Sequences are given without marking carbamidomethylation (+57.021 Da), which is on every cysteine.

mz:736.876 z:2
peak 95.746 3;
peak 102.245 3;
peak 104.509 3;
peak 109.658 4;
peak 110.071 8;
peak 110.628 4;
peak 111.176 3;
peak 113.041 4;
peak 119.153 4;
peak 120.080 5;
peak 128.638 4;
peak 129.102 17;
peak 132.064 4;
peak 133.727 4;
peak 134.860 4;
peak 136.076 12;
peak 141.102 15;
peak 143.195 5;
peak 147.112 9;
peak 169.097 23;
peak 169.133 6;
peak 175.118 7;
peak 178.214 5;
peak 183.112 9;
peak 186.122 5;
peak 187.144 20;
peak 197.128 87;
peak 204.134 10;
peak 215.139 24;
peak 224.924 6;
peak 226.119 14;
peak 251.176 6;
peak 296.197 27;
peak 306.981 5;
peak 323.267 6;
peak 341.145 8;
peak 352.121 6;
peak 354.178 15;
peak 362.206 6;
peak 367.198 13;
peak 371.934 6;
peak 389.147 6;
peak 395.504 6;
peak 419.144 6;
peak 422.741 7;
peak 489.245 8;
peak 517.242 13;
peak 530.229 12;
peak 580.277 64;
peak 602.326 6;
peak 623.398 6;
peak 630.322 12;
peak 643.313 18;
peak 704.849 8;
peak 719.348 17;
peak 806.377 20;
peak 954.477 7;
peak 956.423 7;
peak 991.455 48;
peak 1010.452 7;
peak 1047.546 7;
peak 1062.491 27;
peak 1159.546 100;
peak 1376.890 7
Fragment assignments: y1-H2O (129.102), immonium Y (136.076), int PA-CO (141.102), y1 (147.112), int PA (169.097), y2-H2O (186.122), a2 (187.144), b2-H2O (197.128), y2 (204.134), b2 (215.139), int PAG (226.119), b3-H2O (296.197), int PAGQ (354.178), y3 (367.198), int PAGQY (517.242), y4 (530.229), y10++ (580.277), int PAGQYI (630.322), y5 (643.313), y6 (806.377), y8 (991.455), y9 (1062.491), y10 (1159.546)
Candidates, best first:
#1 ITVPAGQYIM[Dioxidation]YGK [strong]
Formula: C67H105N15O20S; Matched intensity: 71%; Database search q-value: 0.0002; Precursor neutral mass: 1471.737 Da; Order not fixed by the main ion series: I1-T2, G6-Q7

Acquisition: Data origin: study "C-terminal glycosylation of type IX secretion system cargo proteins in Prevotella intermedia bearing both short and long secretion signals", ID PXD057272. Organism: Prevotella intermedia ATCC 25611 = DSM 20706. Conditions of this sample: strain: ATCC 25611; medium: brain-heart infusion and tryptic soy broth with hemin, vitamin K and cysteine; time: 24 h growth. Proteins were digested with trypsin. Instrument = Orbitrap Fusion Lumos.